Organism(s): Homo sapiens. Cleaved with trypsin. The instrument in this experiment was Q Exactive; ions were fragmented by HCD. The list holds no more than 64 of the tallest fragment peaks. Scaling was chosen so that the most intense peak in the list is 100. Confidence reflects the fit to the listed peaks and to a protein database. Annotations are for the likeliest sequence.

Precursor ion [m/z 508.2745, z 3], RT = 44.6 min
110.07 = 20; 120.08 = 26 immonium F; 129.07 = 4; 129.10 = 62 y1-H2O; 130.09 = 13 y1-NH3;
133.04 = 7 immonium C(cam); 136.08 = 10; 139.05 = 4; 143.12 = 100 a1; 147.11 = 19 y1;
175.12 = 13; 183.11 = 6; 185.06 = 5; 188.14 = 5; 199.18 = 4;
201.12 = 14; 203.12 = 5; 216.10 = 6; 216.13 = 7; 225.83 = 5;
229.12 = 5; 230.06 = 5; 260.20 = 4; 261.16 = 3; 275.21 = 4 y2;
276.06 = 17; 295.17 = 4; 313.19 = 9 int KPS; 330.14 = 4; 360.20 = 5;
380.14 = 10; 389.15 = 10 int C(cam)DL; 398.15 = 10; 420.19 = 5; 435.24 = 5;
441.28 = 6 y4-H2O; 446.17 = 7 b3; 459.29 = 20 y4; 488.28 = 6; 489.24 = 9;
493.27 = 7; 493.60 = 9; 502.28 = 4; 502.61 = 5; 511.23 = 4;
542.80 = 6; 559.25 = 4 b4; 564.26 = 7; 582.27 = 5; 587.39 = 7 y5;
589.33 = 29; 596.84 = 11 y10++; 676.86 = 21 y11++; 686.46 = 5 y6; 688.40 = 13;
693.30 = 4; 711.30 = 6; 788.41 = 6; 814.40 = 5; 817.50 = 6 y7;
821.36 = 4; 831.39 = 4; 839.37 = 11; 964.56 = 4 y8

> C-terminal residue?
K (lysine).

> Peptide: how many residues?
Length: 12 residues.

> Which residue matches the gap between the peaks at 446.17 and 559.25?
The spacing comes out at 113.08. That corresponds to leucine or isoleucine (L/I), residue mass 113.08.

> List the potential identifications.
(cam)-LC(cam)DLFMVKPSKK, 90%

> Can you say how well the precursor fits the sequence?
With a calculated m/z of 508.2755, the error comes to -2.0 ppm.